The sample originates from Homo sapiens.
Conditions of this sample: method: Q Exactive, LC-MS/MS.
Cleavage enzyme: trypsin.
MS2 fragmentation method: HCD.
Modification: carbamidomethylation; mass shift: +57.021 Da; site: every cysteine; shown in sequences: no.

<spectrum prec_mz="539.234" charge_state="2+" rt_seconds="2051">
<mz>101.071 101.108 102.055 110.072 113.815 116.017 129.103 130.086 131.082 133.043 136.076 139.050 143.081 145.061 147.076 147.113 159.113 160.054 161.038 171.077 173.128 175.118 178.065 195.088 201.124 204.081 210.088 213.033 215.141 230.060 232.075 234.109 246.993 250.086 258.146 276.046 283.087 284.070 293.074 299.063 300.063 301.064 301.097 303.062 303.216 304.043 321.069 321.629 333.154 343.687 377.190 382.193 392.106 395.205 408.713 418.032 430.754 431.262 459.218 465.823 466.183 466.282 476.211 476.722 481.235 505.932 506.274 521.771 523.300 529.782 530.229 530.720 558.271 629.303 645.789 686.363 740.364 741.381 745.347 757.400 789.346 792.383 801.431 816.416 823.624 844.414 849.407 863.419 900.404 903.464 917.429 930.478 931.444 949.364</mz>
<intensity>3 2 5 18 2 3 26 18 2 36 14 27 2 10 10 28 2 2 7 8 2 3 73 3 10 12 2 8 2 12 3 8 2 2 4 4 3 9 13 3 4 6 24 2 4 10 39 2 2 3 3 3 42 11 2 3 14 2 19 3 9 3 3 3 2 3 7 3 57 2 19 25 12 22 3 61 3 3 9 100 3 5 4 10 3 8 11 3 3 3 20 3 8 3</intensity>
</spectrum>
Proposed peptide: CCAYGYRK [firm, 99%]
Theoretical neutral mass: 1076.4532 Da
Order taken from the database: none
Fragment ions:
  101.108 Imm-K
  129.103 y1-H2O
  130.086 y1-NH3
  133.043 a1
  136.076 Imm-Y
  147.113 y1
  204.081 CA-CO internal
  232.075 CA internal
  293.074 a2
  303.062 b2-H2O
  303.216 y2
  321.069 b2
  343.687 y5++
  392.106 b3
  459.218 y7++
  466.183 b7++
  466.282 y3
  506.274 y4-NH3
  523.300 y4
  530.229 precursor-H2O++
  530.720 precursor-NH3++
  686.363 y5
  757.400 y6
  900.404 y7-NH3
  917.429 y7